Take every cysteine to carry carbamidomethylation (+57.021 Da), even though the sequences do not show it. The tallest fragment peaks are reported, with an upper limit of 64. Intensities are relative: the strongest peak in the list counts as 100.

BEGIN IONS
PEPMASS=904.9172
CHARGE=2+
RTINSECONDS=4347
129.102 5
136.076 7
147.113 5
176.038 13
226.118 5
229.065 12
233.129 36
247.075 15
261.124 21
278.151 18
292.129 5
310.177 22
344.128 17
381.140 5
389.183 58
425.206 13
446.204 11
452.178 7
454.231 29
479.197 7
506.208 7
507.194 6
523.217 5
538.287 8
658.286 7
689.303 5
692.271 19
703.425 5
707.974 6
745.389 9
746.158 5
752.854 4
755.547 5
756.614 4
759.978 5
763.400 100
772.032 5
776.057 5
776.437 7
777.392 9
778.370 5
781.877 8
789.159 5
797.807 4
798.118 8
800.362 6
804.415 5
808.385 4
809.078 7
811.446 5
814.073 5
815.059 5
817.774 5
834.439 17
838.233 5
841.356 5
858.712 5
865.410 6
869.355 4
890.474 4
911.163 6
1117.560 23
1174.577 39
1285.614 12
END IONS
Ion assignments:
* 147.113 = y1+
* 310.177 = y2+
* 425.206 = y3+
* 538.287 = y4+
* 763.400 = y7+
* 834.439 = y8+
* 1117.560 = y11+
* 1174.577 = y12+
* 781.877 = y15++
* 176.038 = b1+
* 247.075 = b2+
* 344.128 = b3+
* 507.194 = b4+
* 692.271 = b6+
* 129.102 = y1-H2O+
* 745.389 = y7-H2O+
* 1285.614 = y13-NH3+
* 808.385 = y16-H2O++
* 229.065 = b2-H2O+
* 479.197 = a4+
* 226.118 = int APG
* 233.129 = int PY-CO
* 261.124 = int PY
* 292.129 = int YQ
* 389.183 = int PYQ
* 446.204 = int PYQG
* 454.231 = int PGALD
* 658.286 = int PYQGPD
* 136.076 = imm. Y
Possible identities:
- [+27.9949]-M[+15.9949]APYQGPDAAPGALDYK, probability 90%
Mods: formylation on the N-terminus and oxidation on M1 | Precursor error: +6.2 ppm | Matched intensity: 73% | Cleavages seen: 12 of 16 | Source protein: Alpha-actinin-4 (Actn4, P57780) | Position in protein: 884-900 | Precursor neutral mass: 1807.820 Da | Order not fixed by the main ion series: P7-A9, P11-A13

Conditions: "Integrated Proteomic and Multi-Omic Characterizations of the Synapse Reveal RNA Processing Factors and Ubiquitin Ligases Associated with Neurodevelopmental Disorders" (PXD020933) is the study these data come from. The study's record names Homo sapiens and Mus musculus. PSD fractionation (sucrose/Triton/deoxycholate) or antibody immunoprecipitation from cortex lysate; SDS-PAGE, gel slices trypsin-digested, peptides extracted, stage-tip desalting; nanoLC (EASY-nLC1200) on Q Exactive Plus Orbitrap. Recorded for this sample: material: cortex; genotype: wild type; treatment: immunoprecipitation with anti-CUL3; time: adult; extract: immunoprecipitate. Digested with trypsin. Fragmented by HCD.